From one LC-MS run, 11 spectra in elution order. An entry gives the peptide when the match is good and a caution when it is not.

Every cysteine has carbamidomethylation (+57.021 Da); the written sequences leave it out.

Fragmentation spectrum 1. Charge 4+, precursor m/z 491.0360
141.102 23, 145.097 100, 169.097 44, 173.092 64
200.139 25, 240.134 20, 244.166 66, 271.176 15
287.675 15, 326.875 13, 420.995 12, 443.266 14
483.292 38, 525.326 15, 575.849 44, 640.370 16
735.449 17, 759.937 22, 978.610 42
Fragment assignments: 244.166: y2; 483.292: y5; 978.610: y10; 326.875: y10+++; 525.326: y11++; 575.849: y12++; 640.370: y13++; 759.937: y16++; 173.092: b2; 443.266: b5; 145.097: a2; 141.102: AP-CO internal; 169.097: AP internal; 200.139: AK internal; 240.134: APA internal; 271.176: AAK internal
Candidates: {"TAAKAPAAETAPAAKKPAAPK": 0.90}

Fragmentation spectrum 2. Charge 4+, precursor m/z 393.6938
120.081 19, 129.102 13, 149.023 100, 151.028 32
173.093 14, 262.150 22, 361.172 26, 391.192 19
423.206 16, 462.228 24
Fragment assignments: 262.150: y2; 391.192: y3; 462.228: y4; 423.206: b8-NH3++; 120.081: imm(F)
Candidates: {"TGDRHTPPFTAESR": 0.60}

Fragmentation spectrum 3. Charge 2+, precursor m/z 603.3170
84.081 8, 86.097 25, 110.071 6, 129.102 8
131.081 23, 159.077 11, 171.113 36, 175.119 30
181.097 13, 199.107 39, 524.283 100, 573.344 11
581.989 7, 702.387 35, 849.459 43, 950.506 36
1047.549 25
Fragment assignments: 175.119: y1; 573.344: y5; 702.387: y6; 849.459: y7; 950.506: y8; 1047.549: y9; 524.283: y9++; 159.077: b2; 131.081: a2; 171.113: TP-CO internal; 181.097: TP-H2O internal; 199.107: TP internal; 84.081: imm(K-NH3)
Candidates: {"GTPTFEVNGKR": 0.99}

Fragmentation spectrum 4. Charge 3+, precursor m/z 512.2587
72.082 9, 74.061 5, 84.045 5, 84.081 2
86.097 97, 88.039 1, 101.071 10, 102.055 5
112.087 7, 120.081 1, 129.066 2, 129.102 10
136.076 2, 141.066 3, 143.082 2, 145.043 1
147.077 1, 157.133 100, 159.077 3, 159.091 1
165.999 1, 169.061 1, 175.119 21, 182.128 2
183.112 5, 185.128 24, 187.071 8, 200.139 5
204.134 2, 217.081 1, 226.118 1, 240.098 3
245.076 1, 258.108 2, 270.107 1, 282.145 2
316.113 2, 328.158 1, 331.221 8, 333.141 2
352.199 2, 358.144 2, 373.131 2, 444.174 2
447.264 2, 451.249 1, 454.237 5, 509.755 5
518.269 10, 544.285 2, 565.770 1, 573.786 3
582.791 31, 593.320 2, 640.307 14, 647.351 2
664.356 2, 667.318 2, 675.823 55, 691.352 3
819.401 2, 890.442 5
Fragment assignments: 175.119: y1; 331.221: y2; 454.237: y7++; 518.269: y8++; 582.791: y9++; 640.307: y10++; 675.823: y11++; 185.128: b2; 544.285: y4-NH3; 691.352: y5-NH3; 890.442: y7-NH3; 509.755: y8-NH3++; 573.786: y9-H2O++; 157.133: a2; 159.077: AD-CO internal; 187.071: AD internal; 217.081: DE-CO internal; 240.098: EQ-H2O internal; 245.076: DE internal; 258.108: EQ internal; 316.113: ADE internal; 444.174: ADEQ internal; 74.061: imm(T); 84.045: imm(E-H2O); 86.097: imm(L/I); 88.039: imm(D); 101.071: imm(Q); 102.055: imm(E); 112.087: imm(R-NH3); 120.081: imm(F)
Candidates: {"AIADEQAQFTERR": 0.99}

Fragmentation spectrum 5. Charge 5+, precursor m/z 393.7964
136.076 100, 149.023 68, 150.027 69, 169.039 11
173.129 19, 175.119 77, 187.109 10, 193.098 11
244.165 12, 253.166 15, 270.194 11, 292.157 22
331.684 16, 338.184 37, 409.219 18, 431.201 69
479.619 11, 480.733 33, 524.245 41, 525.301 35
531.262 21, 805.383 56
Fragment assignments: 175.119: y1; 292.157: y4++; 431.201: y6++; 480.733: y7++; 531.262: y8++; 270.194: b2; 805.383: b7; 253.166: b2-NH3; 136.076: imm(Y)
Candidates: {"LREAGYDVTVYDRHDR": 0.90}

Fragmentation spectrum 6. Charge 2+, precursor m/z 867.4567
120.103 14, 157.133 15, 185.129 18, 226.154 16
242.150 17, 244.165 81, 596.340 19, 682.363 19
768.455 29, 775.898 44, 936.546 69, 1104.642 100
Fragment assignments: 244.165: y2; 768.455: y7; 936.546: y9; 1104.642: y11; 596.340: y12++; 682.363: y14++; 185.129: b2; 242.150: b3; 226.154: y2-H2O; 157.133: a2
Candidates: {"LAGEGDSPAPAPKVEAPK": 0.90}

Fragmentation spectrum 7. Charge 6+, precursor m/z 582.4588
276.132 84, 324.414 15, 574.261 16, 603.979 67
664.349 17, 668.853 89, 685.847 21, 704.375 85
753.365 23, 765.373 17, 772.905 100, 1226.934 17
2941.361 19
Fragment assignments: 668.853: y12++; 704.375: y13++; 772.905: y14++; 603.979: y17+++; 276.132: b2
Candidates: {"FQVGSGSSSYARPAVADAGHHAPARNPVAEQQAR": 0.60}

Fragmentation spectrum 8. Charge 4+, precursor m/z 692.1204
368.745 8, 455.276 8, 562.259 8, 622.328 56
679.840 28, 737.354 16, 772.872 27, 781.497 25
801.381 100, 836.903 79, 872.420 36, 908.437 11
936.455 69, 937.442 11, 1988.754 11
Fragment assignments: 622.328: y12++; 679.840: y13++; 737.354: y14++; 772.872: y15++; 801.381: y16++; 836.903: y17++; 872.420: y18++; 936.455: y20++; 781.497: b8
Candidates: {"KGAKPVTVIGAAAGADDGAINRNAAETAR": 0.90}

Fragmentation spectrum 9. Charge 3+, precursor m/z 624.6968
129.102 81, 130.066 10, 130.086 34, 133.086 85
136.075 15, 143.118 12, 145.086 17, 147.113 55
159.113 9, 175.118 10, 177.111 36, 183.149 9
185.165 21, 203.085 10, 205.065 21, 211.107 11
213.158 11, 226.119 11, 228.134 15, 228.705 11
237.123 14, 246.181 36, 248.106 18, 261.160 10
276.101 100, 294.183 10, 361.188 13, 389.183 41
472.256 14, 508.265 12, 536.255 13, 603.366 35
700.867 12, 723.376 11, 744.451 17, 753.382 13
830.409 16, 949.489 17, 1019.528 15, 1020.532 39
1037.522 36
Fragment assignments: 147.113: y1; 246.181: y2; 744.451: y7; 830.409: b7; 508.265: b9++; 700.867: b13++; 129.102: y1-H2O; 130.086: y1-NH3
Candidates: {"RLQM[+15.9949]GLDKGLANSILVK": 0.90}

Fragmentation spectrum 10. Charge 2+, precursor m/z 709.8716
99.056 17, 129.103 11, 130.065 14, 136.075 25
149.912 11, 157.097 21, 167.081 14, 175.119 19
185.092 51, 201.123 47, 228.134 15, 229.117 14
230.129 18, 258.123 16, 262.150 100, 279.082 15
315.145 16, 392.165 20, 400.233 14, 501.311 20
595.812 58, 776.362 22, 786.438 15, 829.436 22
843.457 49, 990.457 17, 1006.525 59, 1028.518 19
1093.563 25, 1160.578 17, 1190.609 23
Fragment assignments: 175.119: y1; 501.311: y5; 786.438: y8; 843.457: y9; 1006.525: y10; 1093.563: y11; 1190.609: y12; 595.812: y12++; 229.117: b2; 201.123: a2; 129.103: GV-CO internal; 157.097: GV internal; 167.081: PS-H2O internal; 185.092: PS internal; 228.134: AGV internal; 136.075: imm(Y)
Candidates: {"VEPSYGGDLAGVVR": 0.90}

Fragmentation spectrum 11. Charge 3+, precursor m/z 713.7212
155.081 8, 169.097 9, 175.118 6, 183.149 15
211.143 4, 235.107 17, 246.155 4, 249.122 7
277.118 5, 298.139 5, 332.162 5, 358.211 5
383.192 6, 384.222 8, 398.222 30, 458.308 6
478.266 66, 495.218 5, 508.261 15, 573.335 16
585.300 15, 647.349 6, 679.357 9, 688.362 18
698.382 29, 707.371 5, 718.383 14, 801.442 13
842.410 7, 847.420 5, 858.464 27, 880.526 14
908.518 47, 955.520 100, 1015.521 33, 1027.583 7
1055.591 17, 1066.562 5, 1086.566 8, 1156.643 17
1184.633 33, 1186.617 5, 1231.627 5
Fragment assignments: 175.118: y1; 246.155: y2; 458.308: y4; 573.335: y5; 688.362: y6; 801.442: y7; 858.464: y8; 955.520: y9; 478.266: y9++; 1231.627: y11; 585.300: b5; 698.382: b6; 398.222: b7++; 908.518: b8; 1055.591: b9; 1184.633: b10; 1066.562: y10-H2O; 880.526: a8; 155.081: PG internal; 183.149: IP-CO internal; 211.143: IP internal; 249.122: FE-CO internal; 277.118: FE internal; 358.211: PIF internal; 383.192: PGLD internal
Candidates: {"LERGEIPIFEPGLDDLVAR": 0.99}
Looks chimeric with: YALPAYYIVAPAEASSNLAR, charge 3, m/z 714.04; its peaks: 235.107: b2; 647.349: y6; 718.383: y7; 842.410: b7; 847.420: y8; 1015.521: y10

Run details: Source organism: Caulobacter vibrioides. Experimental condition: strain: NA1000 derivative; material: cells; extract: anti-FLAG co-immunoprecipitation after formaldehyde crosslinking. Digestion: trypsin. Instrument = Q Exactive Plus; fragmentation = HCD.